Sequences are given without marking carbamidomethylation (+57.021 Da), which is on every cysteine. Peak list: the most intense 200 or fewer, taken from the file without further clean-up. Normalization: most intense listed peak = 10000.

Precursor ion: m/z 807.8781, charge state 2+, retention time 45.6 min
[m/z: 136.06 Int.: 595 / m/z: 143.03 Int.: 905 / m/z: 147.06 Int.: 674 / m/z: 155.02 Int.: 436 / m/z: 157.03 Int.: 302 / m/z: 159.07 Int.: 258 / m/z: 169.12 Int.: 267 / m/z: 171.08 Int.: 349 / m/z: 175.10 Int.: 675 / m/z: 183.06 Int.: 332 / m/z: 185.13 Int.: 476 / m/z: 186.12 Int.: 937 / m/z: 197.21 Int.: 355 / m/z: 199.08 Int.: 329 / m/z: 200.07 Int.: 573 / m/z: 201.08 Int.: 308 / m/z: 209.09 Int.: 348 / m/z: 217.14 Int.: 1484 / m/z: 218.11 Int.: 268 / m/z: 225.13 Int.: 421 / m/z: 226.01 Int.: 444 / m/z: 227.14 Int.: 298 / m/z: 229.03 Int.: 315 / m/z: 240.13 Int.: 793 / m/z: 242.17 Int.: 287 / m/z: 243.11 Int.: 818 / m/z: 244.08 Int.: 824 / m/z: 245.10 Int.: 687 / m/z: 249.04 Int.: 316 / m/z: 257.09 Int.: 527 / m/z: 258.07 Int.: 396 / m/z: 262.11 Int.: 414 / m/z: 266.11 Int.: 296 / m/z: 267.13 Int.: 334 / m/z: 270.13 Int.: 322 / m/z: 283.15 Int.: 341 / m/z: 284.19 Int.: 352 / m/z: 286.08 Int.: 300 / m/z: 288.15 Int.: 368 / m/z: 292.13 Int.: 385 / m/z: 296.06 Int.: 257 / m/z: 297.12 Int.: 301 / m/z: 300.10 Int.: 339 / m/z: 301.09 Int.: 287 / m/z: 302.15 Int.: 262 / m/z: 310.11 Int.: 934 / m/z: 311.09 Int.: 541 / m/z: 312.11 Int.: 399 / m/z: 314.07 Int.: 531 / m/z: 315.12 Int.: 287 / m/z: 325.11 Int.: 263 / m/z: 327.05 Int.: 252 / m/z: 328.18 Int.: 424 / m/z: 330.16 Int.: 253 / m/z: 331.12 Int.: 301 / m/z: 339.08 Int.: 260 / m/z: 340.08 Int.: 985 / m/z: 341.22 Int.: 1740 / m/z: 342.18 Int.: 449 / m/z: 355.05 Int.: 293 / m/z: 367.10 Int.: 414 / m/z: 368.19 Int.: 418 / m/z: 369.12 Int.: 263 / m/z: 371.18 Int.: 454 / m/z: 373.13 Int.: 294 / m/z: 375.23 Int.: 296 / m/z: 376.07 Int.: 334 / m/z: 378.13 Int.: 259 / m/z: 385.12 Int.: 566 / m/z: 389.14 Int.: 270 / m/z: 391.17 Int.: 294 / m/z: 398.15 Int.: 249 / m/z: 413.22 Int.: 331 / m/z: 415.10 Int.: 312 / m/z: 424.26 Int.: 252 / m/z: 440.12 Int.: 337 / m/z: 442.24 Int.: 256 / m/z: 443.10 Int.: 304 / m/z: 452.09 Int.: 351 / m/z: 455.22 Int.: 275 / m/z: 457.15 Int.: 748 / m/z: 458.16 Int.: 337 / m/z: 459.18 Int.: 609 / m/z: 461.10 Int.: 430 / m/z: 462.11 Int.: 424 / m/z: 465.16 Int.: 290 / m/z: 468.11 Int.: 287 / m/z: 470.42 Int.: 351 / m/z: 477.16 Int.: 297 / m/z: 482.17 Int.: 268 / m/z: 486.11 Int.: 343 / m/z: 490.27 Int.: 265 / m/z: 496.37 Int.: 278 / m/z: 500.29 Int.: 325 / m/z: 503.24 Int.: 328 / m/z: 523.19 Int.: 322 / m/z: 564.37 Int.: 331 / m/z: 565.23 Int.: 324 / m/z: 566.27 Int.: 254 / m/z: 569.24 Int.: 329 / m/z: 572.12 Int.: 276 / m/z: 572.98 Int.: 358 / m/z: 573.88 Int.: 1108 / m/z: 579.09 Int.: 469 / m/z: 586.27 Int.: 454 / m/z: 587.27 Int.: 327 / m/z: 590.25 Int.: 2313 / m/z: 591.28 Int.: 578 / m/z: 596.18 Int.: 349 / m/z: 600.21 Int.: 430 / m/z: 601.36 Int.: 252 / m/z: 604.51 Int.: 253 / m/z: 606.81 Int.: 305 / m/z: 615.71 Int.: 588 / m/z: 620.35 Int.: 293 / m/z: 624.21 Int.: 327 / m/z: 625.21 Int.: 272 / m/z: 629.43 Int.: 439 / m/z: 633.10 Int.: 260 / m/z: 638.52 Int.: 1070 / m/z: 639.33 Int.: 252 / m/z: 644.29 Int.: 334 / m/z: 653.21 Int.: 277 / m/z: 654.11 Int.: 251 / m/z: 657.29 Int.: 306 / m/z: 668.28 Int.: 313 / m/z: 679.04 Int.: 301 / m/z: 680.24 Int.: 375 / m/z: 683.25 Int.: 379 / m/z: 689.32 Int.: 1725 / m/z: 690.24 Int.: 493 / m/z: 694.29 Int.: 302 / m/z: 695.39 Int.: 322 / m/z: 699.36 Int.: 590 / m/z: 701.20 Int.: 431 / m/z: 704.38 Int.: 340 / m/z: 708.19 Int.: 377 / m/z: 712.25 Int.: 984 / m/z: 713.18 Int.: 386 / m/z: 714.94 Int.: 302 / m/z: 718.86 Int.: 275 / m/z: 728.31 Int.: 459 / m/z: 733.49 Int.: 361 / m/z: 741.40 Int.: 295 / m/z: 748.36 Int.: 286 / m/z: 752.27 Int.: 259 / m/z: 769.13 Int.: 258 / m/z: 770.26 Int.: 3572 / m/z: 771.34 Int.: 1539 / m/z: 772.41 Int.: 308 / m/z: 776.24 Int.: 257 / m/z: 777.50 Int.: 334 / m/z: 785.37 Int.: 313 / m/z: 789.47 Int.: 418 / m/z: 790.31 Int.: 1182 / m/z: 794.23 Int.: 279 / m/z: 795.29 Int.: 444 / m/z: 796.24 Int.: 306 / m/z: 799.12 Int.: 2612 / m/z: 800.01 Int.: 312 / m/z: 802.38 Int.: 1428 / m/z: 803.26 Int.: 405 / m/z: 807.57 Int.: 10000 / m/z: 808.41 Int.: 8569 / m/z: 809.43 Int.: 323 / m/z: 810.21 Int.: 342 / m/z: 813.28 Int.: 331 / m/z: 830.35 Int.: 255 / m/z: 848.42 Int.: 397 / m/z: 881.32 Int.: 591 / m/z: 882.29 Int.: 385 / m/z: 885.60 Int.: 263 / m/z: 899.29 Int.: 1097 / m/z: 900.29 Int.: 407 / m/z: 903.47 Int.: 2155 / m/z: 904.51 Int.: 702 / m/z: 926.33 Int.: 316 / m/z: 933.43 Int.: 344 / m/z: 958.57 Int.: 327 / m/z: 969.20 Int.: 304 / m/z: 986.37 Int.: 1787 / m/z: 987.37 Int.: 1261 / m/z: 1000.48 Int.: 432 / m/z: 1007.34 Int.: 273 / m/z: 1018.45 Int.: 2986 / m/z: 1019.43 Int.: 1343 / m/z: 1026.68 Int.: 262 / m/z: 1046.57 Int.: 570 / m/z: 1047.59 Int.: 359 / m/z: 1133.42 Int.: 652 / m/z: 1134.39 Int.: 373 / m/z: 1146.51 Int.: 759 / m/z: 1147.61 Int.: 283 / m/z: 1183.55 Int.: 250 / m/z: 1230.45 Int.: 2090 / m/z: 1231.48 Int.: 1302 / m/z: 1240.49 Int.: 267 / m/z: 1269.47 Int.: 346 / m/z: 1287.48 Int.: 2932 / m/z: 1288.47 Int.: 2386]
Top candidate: AAGQGPFSEPSEFYK [secure]
Modified residues: none | Molecular formula: C74H103N17O24 | Monoisotopic mass: 1613.7362 Da | Backbone bonds with an ion: 12 of 14 | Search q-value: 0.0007 | Protein: Titin (TTN, Q8WZ42) | Measured neutral mass: 1613.742 Da | Termini: one end was not made by the enzyme
Fragment assignments: {"136.06": "immonium Y", "143.03": "b2", "147.06": "y1", "200.07": "b3", "300.10": "a4", "310.11": "y2", "367.10": "b5-18", "385.12": "b5", "440.12": "y3-17", "457.15": "y3", "465.16": "b6-17", "482.17": "b6", "586.27": "y4", "752.27": "y6-18", "770.26": "y6", "771.34": "y6+i", "799.12": "precursor-18^2", "881.32": "y7-18", "899.29": "y7", "900.29": "y7+i", "986.37": "y8", "987.37": "y8+i", "1133.42": "y9", "1134.39": "y9+i", "1230.45": "y10", "1231.48": "y10+i", "1287.48": "y11"}

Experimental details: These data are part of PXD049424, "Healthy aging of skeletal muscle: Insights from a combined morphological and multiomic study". The sample was prepared from Homo sapiens. The sample: material: skeletal muscle biopsy; clinical group: healthy (no neuromuscular disorder); extract: whole tissue protein lysate, tryptic digest. Enzyme used for proteolysis: trypsin. Acquired on Orbitrap Fusion Lumos with HCD. Fragments were measured at unit resolution, so match them within 0.5 m/z.